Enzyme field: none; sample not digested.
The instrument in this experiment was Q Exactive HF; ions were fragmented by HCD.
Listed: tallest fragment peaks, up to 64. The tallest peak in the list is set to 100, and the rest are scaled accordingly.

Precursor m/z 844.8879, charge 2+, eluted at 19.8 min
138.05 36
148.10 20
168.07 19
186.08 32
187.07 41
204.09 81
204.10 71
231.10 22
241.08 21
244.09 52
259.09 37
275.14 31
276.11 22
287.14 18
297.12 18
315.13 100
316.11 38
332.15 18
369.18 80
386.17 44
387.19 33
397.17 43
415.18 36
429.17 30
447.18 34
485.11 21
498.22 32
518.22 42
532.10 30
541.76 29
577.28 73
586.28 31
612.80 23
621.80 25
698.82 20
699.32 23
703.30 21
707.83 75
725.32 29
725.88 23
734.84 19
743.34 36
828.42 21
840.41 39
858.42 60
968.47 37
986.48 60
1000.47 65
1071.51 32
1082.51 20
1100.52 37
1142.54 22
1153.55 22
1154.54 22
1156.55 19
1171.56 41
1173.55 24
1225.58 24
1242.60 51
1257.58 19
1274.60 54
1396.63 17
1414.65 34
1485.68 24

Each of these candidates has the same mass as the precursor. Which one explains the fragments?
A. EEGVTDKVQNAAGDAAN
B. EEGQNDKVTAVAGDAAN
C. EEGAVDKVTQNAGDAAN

A

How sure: 99%
Assigned peaks:
204.10  y2 +AN
275.14  y3 +A
447.18  y5 +GD
518.22  y6 +A
703.30  y8 +NA
1173.55  y12
1274.60  y13 +T
259.09  b2 +EE
316.11  b3 +G
415.18  b4 +V
858.42  b8
986.48  b9 +Q
1100.52  b10 +N
1171.56  b11 +A
586.28  b11++
1242.60  b12 +A
621.80  b12++
1414.65  b14 +GD
707.83  b14++
1485.68  b15 +A
743.34  b15++
187.07  y2-NH3
429.17  y5-H2O
241.08  b2-H2O
397.17  b4-H2O
498.22  b5-H2O
840.41  b8-H2O
968.47  b9-H2O
1082.51  b10-H2O
541.76  b10-H2O++
1153.55  b11-H2O
1154.54  b11-NH3
577.28  b11-H2O++
1225.58  b12-NH3
612.80  b12-H2O++
1396.63  b14-H2O
698.82  b14-H2O++
699.32  b14-NH3++
734.84  b15-NH3++
231.10  a2
387.19  a4
244.09  internal-AGD
315.13  internal-AAGD